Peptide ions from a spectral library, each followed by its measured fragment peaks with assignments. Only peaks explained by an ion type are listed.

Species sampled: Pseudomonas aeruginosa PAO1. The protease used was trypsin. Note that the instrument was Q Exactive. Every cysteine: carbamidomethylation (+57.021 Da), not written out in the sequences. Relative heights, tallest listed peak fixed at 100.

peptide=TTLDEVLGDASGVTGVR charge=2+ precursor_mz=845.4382
(173.128, 35%) = int(VT-CO)
(175.119, 25%) = y1
(201.123, 10%) = int(VT)
(203.101, 12%) = b2
(229.118, 9%) = int(LD)
(245.075, 9%) = int(DE)
(344.145, 9%) = int(DEV)
(457.229, 7%) = int(LDEV)
(542.243, 8%) = b5-H2O
(675.374, 11%) = y7
(746.419, 38%) = y8
(861.443, 24%) = y9
(918.459, 100%) = y10
(1031.543, 77%) = y11
(1130.619, 22%) = y12
(1259.655, 11%) = y13
(1374.678, 10%) = y14
How sure: 0.99